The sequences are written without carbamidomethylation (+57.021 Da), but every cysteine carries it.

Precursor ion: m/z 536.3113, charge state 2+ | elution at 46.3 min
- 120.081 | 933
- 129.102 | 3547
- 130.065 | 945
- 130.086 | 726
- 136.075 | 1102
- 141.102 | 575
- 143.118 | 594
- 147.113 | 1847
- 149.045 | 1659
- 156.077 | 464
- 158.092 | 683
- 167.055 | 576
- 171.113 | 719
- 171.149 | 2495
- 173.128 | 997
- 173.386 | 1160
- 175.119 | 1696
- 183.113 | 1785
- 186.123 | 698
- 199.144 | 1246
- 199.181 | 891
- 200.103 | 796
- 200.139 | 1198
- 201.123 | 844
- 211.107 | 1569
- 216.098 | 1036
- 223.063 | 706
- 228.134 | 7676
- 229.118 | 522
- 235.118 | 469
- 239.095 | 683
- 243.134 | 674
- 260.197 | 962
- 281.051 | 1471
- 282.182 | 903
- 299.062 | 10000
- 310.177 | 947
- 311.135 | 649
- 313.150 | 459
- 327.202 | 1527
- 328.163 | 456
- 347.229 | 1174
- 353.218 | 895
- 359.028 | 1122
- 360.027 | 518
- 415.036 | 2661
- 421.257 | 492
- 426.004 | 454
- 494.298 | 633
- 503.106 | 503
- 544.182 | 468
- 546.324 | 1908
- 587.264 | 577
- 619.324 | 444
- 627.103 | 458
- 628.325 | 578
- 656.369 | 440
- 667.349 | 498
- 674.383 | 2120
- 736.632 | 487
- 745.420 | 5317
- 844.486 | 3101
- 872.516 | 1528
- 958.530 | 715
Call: LNVAQAQSLK
Chance of being right: 99%
Alternatives: none
Mods: none; Precursor mass error: -0.3 ppm; Share of listed intensity explained: 41%
Matched peaks: 228.13 -> b2, 745.42 -> y7, 129.10 -> y1-18, 844.49 -> y8, 674.38 -> y6, 546.32 -> y5, 147.11 -> y1, 211.11 -> b2-17, 327.20 -> b3, 200.14 -> a2, 347.23 -> y3, 260.20 -> y2, 310.18 -> b3-17, 130.09 -> y1-17, 958.53 -> y9, 328.16 -> QAQ internal, 656.37 -> y6-18

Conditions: Sample details: organism: human gut microbiota; material: fecal microbes (stool). The peptides result from digestion with trypsin. Setup: Orbitrap Fusion, HCD.